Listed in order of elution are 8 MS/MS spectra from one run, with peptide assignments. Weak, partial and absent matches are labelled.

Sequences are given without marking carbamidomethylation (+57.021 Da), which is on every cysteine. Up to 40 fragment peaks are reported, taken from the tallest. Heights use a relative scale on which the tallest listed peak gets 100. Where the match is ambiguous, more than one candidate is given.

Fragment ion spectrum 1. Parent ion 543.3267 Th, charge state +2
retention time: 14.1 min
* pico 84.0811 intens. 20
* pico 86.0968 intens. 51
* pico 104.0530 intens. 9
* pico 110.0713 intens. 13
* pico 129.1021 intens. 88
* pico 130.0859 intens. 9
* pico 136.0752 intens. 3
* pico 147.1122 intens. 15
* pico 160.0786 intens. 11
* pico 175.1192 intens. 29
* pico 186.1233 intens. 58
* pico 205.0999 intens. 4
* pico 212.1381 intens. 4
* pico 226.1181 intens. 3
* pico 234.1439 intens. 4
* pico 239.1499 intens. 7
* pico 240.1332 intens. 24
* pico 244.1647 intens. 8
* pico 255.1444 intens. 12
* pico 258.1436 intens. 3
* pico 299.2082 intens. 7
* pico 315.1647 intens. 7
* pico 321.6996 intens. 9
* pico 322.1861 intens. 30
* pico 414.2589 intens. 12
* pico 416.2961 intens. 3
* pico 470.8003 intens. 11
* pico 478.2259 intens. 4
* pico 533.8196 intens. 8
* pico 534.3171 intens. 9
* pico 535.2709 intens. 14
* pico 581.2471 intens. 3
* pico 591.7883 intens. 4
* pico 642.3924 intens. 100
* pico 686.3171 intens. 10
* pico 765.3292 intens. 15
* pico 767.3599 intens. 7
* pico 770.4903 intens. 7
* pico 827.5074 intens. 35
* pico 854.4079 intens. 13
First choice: GSIGKPEIKR isolated at M+1
How sure: 99%
Assignments:
84.0811	K-NH3 immonium
86.0968	L/I immonium
175.1192	y1+
186.1233	int GK
240.1332	b3-H2O+
258.1436	b3+
299.2082	int IGK
315.1647	b4+
321.6996	y5++
414.2589	y7++
416.2961	y3+
470.8003	y8++
533.8196	prec-H2O++
534.3171	prec-NH3++
642.3924	y5+
770.4903	y6+
827.5074	y7+

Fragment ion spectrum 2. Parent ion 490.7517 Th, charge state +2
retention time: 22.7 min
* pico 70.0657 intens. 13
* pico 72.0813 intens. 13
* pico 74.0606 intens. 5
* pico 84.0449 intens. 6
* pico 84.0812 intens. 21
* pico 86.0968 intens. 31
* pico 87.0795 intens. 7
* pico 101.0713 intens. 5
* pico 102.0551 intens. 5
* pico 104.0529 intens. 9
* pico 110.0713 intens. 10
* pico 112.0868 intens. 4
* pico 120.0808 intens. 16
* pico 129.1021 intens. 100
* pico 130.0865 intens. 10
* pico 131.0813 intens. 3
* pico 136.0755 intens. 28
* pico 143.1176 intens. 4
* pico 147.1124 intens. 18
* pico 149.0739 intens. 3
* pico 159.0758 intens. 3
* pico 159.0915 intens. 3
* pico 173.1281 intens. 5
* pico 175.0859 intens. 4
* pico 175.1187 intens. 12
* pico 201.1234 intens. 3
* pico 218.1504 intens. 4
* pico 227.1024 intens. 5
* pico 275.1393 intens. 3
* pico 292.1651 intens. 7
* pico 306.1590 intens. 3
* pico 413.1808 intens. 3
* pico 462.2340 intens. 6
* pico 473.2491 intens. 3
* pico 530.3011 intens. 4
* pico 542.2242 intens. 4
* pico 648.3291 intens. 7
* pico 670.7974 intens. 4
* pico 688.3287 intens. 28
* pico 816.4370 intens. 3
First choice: YKPEWEK isolated at M+1
How sure: 95%
Assignments:
70.0657	P immonium
84.0449	E-H2O immonium
84.0812	K-NH3 immonium
102.0551	E immonium
129.1021	y1-H2O+
130.0865	y1-NH3+
136.0755	Y immonium
147.1124	y1+
159.0915	W immonium
275.1393	b2-NH3+
292.1651	b2+
413.1808	int PEW
462.2340	y3+
542.2242	int PEWE
688.3287	y5+

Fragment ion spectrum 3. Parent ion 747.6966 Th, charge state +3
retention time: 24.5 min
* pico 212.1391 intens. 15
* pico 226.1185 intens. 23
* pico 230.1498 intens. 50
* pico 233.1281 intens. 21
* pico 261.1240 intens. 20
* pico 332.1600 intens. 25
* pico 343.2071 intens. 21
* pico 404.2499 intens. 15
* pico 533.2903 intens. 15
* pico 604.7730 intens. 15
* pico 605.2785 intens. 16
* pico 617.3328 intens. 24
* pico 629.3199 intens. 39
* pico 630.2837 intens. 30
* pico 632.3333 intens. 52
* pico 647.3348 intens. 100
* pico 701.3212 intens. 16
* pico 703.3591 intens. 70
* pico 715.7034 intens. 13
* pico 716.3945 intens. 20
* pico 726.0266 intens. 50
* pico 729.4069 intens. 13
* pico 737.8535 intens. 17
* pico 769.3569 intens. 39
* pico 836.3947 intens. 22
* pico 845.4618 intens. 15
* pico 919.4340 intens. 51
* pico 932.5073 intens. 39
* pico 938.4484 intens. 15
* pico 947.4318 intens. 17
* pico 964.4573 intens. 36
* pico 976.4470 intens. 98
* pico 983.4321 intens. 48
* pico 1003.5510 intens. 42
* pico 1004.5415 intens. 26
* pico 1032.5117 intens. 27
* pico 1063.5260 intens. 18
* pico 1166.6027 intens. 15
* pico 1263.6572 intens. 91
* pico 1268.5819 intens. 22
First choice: IGNEM[Oxidation]ERHPQITDPEATSAK isolated at M+1
How sure: 60%
Assignments:
604.7730	b10++
605.2785	b10++ M+1
629.3199	y12++
703.3591	y7+
726.0266	prec-CH4SO+++
769.3569	b13++
919.4340	y9+
983.4321	b8+
1032.5117	y10+

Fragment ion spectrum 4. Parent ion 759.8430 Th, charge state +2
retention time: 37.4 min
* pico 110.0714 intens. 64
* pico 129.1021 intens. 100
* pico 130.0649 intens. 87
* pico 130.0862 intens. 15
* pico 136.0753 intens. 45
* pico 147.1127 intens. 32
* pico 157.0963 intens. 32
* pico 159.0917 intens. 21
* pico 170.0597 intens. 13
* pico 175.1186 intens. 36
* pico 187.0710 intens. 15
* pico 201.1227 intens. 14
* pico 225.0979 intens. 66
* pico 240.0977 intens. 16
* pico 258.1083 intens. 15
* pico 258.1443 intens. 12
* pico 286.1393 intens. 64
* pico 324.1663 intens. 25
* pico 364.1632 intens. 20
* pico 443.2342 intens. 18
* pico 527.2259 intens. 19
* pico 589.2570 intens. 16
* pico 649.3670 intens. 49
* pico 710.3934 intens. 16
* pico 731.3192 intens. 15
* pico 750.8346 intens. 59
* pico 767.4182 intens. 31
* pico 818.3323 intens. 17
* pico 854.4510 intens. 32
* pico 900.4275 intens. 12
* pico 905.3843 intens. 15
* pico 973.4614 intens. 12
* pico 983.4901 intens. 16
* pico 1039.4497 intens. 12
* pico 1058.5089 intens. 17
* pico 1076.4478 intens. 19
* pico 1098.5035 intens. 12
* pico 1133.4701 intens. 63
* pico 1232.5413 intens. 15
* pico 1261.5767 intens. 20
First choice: VGEVGGNSSGFYGCK isolated at M+1
How sure: 99%
Assignments:
129.1021	a2+
130.0862	y1-NH3+
136.0753	Y immonium
147.1127	y1+
157.0963	b2+
187.0710	int GE
258.1443	a3+
286.1393	b3+
364.1632	y3+
527.2259	y4+
731.3192	y6+
750.8346	prec-NH3++
905.3843	y8+
1076.4478	y10+
1133.4701	y11+
1232.5413	y12+

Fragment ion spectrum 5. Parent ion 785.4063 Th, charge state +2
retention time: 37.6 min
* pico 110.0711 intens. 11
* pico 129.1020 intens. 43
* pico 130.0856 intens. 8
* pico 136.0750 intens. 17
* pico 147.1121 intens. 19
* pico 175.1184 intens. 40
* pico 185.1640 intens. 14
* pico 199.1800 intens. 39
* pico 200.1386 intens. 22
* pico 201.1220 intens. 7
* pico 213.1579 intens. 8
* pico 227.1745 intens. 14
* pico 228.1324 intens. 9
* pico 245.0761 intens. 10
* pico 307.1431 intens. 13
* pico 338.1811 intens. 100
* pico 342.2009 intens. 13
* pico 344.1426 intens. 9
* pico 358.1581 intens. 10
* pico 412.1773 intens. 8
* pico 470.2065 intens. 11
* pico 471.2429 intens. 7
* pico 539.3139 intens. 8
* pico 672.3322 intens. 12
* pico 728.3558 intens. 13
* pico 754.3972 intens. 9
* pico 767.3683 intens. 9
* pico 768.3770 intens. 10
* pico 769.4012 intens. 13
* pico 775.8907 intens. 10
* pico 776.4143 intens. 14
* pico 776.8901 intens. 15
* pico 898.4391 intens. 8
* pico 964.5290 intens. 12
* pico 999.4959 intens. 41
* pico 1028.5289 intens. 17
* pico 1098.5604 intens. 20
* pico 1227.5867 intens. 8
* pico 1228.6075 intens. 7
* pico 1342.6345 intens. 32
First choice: ILDEVTETETYKK isolated at M+1
How sure: 99%
Assignments:
129.1020	y1-H2O+
130.0856	y1-NH3+
136.0750	Y immonium
147.1121	y1+
199.1800	a2+
227.1745	b2+
342.2009	b3+
344.1426	int DEV
358.1581	int LDE
471.2429	b4+
539.3139	y4+
728.3558	y12++
769.4012	y6+
775.8907	prec-H2O++
898.4391	y7+
999.4959	y8+
1098.5604	y9+
1227.5867	y10+
1342.6345	y11+

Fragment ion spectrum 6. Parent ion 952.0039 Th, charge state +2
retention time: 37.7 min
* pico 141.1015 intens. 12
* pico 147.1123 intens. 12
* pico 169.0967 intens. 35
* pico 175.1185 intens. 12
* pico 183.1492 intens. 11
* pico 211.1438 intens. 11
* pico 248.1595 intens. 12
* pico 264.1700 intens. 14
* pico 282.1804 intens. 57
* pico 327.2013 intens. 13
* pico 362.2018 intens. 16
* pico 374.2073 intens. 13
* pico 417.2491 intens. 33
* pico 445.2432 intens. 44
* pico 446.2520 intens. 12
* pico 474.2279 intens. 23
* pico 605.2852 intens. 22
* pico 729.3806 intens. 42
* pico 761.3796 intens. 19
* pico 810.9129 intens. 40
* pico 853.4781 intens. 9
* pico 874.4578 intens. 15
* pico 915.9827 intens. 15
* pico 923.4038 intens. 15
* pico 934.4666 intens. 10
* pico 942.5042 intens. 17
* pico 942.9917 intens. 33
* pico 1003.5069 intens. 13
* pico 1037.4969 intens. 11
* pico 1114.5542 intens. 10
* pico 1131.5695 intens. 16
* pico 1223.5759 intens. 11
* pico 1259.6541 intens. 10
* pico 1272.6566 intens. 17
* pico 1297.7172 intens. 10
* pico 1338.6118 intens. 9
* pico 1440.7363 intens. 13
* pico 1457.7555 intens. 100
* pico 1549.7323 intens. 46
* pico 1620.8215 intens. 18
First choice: APIYPTKQELGVNENTK isolated at M+1
How sure: 99%
Assignments:
141.1015	a2+
147.1123	y1+
169.0967	b2+
183.1492	int PI-CO
211.1438	int PI
248.1595	y2+
264.1700	b3-H2O+
282.1804	b3+
327.2013	int PTK
362.2018	y3+
374.2073	int PIY
417.2491	a4+
445.2432	b4+
605.2852	y5+
729.3806	y13++
761.3796	y7+
810.9129	y14++
874.4578	y8+
915.9827	y16++
942.9917	prec-NH3++
1003.5069	y9+
1131.5695	y10+
1259.6541	y11+
1297.7172	b12+
1440.7363	y13-NH3+
1457.7555	y13+
1620.8215	y14+

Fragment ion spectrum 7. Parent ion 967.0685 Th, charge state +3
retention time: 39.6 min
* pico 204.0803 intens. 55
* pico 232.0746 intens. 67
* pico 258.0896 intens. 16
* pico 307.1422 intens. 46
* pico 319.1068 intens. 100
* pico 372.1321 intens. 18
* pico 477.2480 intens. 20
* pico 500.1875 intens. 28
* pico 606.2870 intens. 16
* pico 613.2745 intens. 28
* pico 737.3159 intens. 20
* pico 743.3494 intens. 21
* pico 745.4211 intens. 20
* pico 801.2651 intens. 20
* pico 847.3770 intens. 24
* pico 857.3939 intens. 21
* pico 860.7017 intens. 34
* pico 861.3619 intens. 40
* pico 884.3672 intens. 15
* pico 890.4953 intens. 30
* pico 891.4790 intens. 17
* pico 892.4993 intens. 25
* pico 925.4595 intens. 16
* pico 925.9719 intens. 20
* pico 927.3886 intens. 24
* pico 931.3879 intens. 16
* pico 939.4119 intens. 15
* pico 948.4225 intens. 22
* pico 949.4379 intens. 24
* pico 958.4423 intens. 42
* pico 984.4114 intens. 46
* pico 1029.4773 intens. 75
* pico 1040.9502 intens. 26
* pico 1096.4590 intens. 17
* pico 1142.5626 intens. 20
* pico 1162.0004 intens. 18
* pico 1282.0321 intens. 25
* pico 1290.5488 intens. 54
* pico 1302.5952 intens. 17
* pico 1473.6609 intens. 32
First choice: CASPCNQINCGYGNCIATNHEAVCK isolated at M+1
How sure: 99%
Assignments:
204.0803	a2+
232.0746	b2+
258.0896	int PC
307.1422	y2+
319.1068	b3+
372.1321	int PCN
477.2480	y4+
606.2870	y5+
613.2745	int PCNQI
743.3494	y6+
801.2651	b7-NH3+
847.3770	y15++
857.3939	y7+
860.7017	y22+++
927.3886	y16++
931.3879	b8+
958.4423	y8+
984.4114	y17++
1029.4773	y9+
1040.9502	y18++
1096.4590	y19-NH3++
1142.5626	y10+
1162.0004	y20++
1282.0321	y22-NH3++
1290.5488	y22++
1302.5952	y11+
1473.6609	y13+

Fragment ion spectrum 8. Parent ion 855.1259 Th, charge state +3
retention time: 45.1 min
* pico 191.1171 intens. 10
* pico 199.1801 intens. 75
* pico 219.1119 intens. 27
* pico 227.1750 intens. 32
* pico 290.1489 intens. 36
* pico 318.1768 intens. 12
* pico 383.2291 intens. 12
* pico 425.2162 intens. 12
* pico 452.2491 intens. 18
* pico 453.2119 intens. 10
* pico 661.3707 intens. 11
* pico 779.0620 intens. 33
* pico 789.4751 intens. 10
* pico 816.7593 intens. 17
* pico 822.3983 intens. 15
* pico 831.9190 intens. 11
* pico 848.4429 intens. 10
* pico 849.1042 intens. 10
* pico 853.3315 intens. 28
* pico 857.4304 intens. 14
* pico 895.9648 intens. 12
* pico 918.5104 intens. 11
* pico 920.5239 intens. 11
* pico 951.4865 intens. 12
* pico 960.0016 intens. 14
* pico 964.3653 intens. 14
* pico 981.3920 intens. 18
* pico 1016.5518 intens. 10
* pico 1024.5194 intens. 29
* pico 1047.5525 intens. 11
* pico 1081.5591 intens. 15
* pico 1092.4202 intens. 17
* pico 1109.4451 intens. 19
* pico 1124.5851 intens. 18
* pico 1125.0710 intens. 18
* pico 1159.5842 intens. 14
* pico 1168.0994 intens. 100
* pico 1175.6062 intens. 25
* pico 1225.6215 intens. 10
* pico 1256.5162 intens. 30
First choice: IISSLLQHMDSLIM[Oxidation]TSSIKHYK isolated at M+2
How sure: 55%
Assignments:
199.1801	a2+
227.1750	b2+
383.2291	b4-H2O+
779.0620	y20+++
816.7593	y21+++
848.4429	prec-H2O+++
1024.5194	y17++
1124.5851	y19++
1159.5842	y20-NH3++
1168.0994	y20++
1225.6215	b11+

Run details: Origin (species): Nasonia vitripennis. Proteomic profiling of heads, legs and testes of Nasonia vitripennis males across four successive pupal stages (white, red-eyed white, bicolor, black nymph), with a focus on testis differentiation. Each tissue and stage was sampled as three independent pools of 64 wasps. Proteins were digested with trypsin. Spectrometer: Q Exactive HF.